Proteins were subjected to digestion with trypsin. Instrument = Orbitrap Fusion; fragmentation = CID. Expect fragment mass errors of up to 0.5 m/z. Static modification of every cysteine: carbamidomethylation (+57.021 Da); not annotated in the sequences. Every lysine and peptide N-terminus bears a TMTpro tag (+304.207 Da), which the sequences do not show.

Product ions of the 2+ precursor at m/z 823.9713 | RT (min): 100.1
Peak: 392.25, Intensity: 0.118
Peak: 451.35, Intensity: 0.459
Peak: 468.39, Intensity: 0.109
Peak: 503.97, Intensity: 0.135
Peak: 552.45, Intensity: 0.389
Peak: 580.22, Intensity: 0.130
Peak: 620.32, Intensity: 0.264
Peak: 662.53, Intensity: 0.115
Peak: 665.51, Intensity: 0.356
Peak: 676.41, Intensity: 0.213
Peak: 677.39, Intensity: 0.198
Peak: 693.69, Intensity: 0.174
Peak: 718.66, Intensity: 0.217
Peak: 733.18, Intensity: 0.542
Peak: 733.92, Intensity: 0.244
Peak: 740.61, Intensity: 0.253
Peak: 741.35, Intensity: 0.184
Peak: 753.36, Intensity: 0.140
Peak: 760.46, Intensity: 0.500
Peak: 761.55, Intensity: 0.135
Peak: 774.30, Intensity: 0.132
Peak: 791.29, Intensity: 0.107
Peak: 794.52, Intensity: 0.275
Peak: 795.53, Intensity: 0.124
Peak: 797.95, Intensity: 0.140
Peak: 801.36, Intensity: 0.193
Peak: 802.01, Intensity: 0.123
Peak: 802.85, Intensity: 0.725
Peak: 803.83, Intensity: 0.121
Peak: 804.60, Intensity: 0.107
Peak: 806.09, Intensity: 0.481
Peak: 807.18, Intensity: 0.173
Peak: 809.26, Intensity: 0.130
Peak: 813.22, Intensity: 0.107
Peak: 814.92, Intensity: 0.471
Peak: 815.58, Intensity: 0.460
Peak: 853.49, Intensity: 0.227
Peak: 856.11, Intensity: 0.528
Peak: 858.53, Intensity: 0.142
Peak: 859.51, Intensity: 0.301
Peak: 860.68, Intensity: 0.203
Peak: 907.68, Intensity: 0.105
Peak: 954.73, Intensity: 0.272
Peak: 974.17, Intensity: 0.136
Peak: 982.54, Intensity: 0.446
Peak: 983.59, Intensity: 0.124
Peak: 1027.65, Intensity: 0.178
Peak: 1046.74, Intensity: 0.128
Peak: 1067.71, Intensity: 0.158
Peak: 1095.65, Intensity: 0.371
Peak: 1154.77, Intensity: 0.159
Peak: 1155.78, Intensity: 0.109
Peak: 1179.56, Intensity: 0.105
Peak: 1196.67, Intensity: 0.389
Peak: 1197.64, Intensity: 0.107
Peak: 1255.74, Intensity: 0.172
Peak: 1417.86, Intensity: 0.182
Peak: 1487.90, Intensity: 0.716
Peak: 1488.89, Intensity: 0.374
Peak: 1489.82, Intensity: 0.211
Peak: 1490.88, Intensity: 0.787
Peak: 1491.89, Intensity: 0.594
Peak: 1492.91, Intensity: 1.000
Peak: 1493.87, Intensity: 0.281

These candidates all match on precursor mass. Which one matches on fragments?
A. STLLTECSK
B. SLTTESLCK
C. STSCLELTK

STSCLELTK, option C.

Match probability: 0.99
Fragment ions: p-H2O 2+ = 814.92; y1 = 451.35; b6 = 982.54; b8 = 1196.67; y2 = 552.45; b7 = 1095.65; y3 = 665.51; y4 = 794.52; b5 = 853.49; y8 = 1255.74; y7 = 1154.77; y6 = 1067.71; y4 M+1 = 795.53; b6 M+1 = 983.59; b1 = 392.25; y7 M+1 = 1155.78; b8 M+1 = 1197.64; y5 = 907.68